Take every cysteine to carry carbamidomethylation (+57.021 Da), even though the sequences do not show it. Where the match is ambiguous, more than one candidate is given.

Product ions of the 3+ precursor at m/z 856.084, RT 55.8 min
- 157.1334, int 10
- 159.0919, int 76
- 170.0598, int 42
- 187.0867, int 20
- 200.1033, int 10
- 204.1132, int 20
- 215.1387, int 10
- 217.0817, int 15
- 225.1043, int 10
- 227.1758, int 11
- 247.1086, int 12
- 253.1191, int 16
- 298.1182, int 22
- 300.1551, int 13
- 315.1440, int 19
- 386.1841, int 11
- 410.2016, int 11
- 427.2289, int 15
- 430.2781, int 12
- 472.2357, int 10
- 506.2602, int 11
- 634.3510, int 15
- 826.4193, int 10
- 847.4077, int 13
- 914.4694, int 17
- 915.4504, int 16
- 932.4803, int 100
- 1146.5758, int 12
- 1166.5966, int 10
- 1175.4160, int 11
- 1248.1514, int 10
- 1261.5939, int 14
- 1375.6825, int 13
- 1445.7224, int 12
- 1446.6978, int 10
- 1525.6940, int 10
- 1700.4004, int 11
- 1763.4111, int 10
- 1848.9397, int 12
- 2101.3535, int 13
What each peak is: y9 (932.48); imm(W) (159.09); b2-NH3 (298.12); b2 (315.14); y9-H2O (914.47); y9-NH3 (915.45); int(PSNK) (427.23); y6 (634.35); int(DT) (217.08); y12 (1261.59); int(ALD) (300.16); y11 (1146.58); y14 (1445.72); b3 (386.18); y5 (506.26); int(QA) (200.10)
Candidate peptides:
#1 WQAALDTYTAALDVDPSNKGTNSK | probable
Modifications: none
Chemical formula: C111H172N30O40
Bonds covered: 8 of 23
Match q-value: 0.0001
Species: Madurella mycetomatis

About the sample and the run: Sample origin: Madurella mycetomatis. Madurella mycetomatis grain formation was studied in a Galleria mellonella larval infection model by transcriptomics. Mycelia grown 7 days in iron-deplete medium, ground in liquid nitrogen, SDS lysis, FASP tryptic digest; 250 ng peptides on Dionex RSLCnano with Q Exactive, 2 h 13 min gradient, Top15 DDA; Proteome Discoverer search. Sample conditions: strain: MM55; material: mycelia; treatment: iron limitation; time: 7 days; medium: iron-deplete yeast nitrogen base with glucose and glutamine, pH 6.5; extract: SDS lysate, FASP tryptic digest. Proteins were digested with trypsin. Recorded with HCD fragmentation (instrument: Q Exactive).